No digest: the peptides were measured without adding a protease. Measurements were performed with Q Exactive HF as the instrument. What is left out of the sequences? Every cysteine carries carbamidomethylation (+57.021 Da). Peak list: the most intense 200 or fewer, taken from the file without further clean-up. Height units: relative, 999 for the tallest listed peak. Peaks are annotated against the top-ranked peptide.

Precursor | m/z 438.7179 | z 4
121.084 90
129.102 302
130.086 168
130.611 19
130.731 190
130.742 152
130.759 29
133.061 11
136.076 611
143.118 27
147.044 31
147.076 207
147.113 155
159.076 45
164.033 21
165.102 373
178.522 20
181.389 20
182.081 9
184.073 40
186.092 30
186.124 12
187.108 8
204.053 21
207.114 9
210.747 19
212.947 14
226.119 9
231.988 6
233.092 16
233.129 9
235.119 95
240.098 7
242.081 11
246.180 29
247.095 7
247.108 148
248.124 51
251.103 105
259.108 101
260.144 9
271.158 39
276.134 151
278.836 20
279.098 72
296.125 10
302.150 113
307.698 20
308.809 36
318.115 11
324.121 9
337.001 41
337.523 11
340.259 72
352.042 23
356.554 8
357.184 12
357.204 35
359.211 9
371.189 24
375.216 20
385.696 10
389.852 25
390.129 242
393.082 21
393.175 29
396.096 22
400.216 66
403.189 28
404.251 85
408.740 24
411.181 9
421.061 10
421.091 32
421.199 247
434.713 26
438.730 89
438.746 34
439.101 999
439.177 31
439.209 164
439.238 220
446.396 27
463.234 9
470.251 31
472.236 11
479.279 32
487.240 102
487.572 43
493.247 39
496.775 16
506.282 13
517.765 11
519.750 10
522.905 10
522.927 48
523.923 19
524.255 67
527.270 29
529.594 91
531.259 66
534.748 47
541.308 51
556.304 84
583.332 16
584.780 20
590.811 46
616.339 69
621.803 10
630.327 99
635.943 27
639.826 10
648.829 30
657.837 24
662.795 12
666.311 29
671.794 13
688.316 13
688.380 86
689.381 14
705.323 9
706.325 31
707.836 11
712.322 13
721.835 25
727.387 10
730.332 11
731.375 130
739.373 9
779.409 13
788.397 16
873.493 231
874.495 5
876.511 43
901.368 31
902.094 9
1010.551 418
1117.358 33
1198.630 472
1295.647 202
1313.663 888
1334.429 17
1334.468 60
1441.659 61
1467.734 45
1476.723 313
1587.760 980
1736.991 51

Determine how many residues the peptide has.
The peptide has 15 residues.

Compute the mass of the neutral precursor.
M = (m/z − 1.00728) × 4 = 1750.842 Da.

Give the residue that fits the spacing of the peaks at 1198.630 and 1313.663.
Gap of 115.033 observed, consistent with residue mass 115.027 for aspartate (D).

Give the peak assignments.
y1 +K 147.11
y2 +V 246.18
y4 +GT 404.25
y5 +H 541.31
y5++ 271.16
y6 +F 688.38
y7++ +K 408.74
y8 +G 873.49
y9 +H 1010.55
y9+++ 337.52
y10++ +T 556.30
y11 +S 1198.63
y11+++ 400.22
y12 +D 1313.66
y13 +Y 1476.72
b2 +FQ 276.13
y1-H2O 129.10
y1-NH3 130.09
y9-H2O++ 496.78
y11-H2O++ 590.81
y12-H2O 1295.65
b2-NH3 259.11
internal-GT 159.08
internal-GK 186.12
internal-YD-CO 251.10
internal-YD 279.10
internal-HGKF 470.25
Y immonium 136.08
y6 isotope 689.38
y8 isotope 874.50

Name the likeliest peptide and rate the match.
FQYDSTHGKFHGTVK - 99%

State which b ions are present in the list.
b2.

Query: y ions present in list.
y1, y2, y4, y5, y6, y7, y8, y9, y10, y11, y12 and y13.

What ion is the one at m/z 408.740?
The ion at m/z 408.740 is y7++, corresponding to the last 7 residues (KFHGTVK), charge 2+.

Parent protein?
Glyceraldehyde-3-phosphate dehydrogenase (GAPDH, P04406), residues 47 to 61.